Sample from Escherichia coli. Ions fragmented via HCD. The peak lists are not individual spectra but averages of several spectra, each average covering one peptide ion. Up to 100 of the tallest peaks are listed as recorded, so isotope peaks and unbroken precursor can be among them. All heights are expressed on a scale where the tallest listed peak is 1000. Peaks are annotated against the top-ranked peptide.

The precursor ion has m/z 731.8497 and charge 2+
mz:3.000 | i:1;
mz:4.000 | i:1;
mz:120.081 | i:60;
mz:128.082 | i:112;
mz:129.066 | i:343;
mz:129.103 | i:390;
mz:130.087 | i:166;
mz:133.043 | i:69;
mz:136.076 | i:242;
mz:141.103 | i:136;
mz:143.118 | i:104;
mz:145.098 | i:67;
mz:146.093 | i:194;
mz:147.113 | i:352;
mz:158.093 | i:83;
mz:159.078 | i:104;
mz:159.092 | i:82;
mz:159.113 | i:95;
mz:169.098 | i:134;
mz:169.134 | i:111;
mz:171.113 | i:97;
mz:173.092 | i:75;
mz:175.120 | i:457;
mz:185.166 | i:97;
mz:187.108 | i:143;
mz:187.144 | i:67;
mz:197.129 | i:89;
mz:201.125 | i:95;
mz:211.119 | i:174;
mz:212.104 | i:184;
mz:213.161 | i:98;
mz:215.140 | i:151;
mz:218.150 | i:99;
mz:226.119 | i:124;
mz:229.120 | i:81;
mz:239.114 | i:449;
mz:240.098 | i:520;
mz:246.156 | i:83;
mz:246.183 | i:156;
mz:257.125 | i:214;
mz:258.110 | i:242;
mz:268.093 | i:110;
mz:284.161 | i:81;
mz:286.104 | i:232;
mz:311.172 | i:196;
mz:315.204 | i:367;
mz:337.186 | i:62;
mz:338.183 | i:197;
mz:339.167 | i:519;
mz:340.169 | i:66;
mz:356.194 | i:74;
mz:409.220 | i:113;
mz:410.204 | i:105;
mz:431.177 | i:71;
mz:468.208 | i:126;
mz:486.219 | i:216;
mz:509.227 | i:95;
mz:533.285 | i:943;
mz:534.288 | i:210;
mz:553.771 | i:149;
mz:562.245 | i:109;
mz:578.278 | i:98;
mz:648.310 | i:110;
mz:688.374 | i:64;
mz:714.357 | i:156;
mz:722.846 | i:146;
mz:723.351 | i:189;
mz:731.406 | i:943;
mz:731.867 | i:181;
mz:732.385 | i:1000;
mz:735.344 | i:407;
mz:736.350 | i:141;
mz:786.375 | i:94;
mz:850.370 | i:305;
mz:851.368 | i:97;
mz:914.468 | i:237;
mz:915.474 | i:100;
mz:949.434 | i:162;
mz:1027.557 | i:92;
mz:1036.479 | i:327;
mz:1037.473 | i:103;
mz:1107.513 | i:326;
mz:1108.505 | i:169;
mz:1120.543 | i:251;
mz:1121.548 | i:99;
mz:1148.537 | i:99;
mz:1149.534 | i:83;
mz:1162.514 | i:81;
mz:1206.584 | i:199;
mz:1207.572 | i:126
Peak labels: 143.12 (int VA-CO), 158.09 (y1-NH3), 159.08 (int AS), 159.09 (imm W), 159.11 (int SV-CO), 169.10 (int SV-H2O), 171.11 (int VA), 175.12 (y1), 187.11 (int SV), 239.11 (b2-H2O), 240.10 (b2-NH3), 246.16 (y2), 257.13 (b2), 338.18 (b3-H2O), 339.17 (b3-NH3), 340.17 (b3-NH3 isotope), 356.19 (b3), 409.22 (b4-H2O), 410.20 (b4-NH3), 533.29 (y4), 534.29 (y4 isotope), 648.31 (y5), 722.85 (prec-H2O 2+), 723.35 (prec-H2O 2+ isotope), 735.34 (y6), 736.35 (y6 isotope), 850.37 (y7), 851.37 (y7 isotope), 949.43 (y8), 1036.48 (y9), 1037.47 (y9 isotope), 1107.51 (y10), 1108.51 (y10 isotope), 1206.58 (y11), 1207.57 (y11 isotope)
Candidates:
* QQVASVDSN(deam)TWAR, probability 99%
Modifications: deamidation on N9
Chemical formula: C61H95N19O23
Intensity explained: 45%
Cleavages seen: 10 of 12
Stretches of unproven order: T10-W11